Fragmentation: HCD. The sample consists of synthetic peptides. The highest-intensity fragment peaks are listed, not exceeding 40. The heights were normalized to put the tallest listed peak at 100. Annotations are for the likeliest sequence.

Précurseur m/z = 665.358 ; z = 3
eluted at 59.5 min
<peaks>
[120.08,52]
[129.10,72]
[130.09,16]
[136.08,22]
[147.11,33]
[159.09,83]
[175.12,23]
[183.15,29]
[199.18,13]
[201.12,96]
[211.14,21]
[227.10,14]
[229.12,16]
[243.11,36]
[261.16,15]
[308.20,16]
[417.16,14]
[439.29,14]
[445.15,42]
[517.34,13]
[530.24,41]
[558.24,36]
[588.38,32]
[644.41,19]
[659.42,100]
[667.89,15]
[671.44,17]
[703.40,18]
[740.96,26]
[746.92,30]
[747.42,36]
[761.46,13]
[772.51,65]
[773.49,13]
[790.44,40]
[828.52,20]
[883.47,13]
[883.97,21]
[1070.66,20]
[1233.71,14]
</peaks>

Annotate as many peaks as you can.
201.12 is a2, 159.09 is imm W, 790.44 is y14++, 747.42 is y13++ isotope, 746.92 is y13++, 175.12 is y1, 136.08 is imm Y, 883.97 is y15++ isotope, 828.52 is y7, 1070.66 is y9, 644.41 is y5, 703.40 is y12++, 229.12 is b2, 667.89 is y11++, 1233.71 is y10, 883.47 is y15++

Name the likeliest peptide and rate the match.
  DIWSSATYELALKVIER	0.99

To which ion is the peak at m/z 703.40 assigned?
You are looking at y12++ at m/z 703.40, which corresponds to the last 12 residues (ATYELALKVIER), charge 2+.

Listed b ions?
b2.

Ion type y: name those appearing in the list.
y1, y5, y7, y9, y10, y11, y12, y13, y14 and y15.